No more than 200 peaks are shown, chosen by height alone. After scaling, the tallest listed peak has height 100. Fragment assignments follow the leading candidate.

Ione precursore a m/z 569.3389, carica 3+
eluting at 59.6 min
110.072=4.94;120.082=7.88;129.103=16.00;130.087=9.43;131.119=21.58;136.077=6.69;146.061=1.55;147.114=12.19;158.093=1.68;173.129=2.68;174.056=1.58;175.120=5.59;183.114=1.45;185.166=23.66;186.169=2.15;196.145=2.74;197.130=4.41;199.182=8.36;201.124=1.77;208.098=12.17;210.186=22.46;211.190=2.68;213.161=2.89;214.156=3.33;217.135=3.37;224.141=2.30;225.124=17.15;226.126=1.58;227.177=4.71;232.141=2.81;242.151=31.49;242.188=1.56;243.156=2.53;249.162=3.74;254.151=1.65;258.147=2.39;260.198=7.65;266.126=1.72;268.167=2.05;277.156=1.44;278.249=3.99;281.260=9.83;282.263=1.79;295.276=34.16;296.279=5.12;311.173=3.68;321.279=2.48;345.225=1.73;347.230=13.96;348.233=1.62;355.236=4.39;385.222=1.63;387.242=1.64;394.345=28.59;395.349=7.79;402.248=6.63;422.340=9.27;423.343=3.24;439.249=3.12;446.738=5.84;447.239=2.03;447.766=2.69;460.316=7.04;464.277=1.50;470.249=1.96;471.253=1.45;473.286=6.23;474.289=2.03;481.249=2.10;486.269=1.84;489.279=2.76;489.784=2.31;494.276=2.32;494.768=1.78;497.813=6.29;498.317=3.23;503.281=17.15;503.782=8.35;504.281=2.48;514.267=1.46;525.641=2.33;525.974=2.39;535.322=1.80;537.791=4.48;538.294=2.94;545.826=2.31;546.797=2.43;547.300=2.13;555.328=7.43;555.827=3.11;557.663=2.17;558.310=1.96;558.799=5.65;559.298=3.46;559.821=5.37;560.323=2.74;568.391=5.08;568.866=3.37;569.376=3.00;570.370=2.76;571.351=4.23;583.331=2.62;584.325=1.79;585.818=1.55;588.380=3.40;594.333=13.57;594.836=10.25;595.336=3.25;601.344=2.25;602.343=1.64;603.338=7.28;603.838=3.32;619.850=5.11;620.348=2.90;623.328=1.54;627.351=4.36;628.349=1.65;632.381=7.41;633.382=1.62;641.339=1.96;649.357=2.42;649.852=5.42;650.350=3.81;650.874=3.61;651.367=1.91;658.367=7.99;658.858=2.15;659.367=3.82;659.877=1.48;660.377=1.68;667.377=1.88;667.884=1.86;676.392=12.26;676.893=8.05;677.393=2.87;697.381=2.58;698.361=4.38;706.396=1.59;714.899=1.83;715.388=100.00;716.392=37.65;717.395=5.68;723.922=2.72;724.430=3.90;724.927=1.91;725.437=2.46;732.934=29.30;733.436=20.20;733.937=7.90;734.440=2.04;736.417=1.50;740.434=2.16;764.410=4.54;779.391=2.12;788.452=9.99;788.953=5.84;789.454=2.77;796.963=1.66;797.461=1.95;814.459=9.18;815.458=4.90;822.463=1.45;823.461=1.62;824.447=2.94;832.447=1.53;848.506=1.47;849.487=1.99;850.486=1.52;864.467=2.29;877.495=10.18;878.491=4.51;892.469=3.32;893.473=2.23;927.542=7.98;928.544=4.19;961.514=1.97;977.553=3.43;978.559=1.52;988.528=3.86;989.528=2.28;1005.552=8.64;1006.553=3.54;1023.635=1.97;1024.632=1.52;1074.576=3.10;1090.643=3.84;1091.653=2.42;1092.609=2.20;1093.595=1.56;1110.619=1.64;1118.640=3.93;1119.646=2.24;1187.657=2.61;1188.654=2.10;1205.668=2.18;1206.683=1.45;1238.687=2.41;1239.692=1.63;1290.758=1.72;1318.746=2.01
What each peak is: [(147.114, "y1 +K"), (260.198, "y2 +L"), (347.230, "y3 +S"), (460.316, "y4 +L"), (588.380, "y5 +Q"), (497.813, "y8^2 +RLH"), (555.328, "y9^2 +D"), (1238.687, "y10 +E"), (619.850, "y10^2"), (676.392, "y11^2 +L"), (732.934, "y12^2 +L"), (796.963, "y13^2 +Q"), (242.151, "b2 +LQ"), (355.236, "b3 +L"), (1118.640, "b9"), (559.821, "b9^2"), (129.103, "y1-H2O"), (130.087, "y1-NH3"), (242.188, "y2-H2O"), (571.351, "y5-NH3"), (723.922, "y12-H2O^2"), (788.452, "y13-NH3^2"), (224.141, "b2-H2O"), (225.124, "b2-NH3"), (714.899, "b12-H2O^2"), (214.156, "a2"), (1090.643, "a9"), (173.129, "internal-LS-CO"), (183.114, "internal-LS-H2O"), (199.182, "internal-LL-CO"), (201.124, "internal-LS"), (227.177, "internal-LL"), (266.126, "internal-HQ"), (385.222, "internal-DRL"), (514.267, "internal-LEDR"), (110.072, "Imm-H"), (226.126, "b2-NH3 M+1"), (243.156, "b2 M+1"), (348.233, "y3 M+1"), (498.317, "y8^2 M+1"), (555.827, "y9^2 M+1"), (560.323, "b9^2 M+1"), (620.348, "y10^2 M+1"), (676.893, "y11^2 M+1"), (677.393, "y11^2 M+2"), (724.430, "y12-H2O^2 M+1"), (724.927, "y12-H2O^2 M+2"), (733.436, "y12^2 M+1"), (733.937, "y12^2 M+2"), (734.440, "y12^2 M+3"), (788.953, "y13-NH3^2 M+1"), (789.454, "y13-NH3^2 M+2"), (797.461, "y13^2 M+1"), (1091.653, "a9 M+1"), (1119.646, "b9 M+1"), (1239.692, "y10 M+1")]
Likeliest peptide: LQLLEDRLHQLSLK (confidence 98%)
Formula: C76H132N22O22
Bonds covered: 11 of 13
From protein: EMILIN-1 (EMILIN1, Q9Y6C2)
Position in protein: 797-810
Observed mass: 1704.995 Da

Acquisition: The sample originates from Homo sapiens. Fragmentation technique: HCD.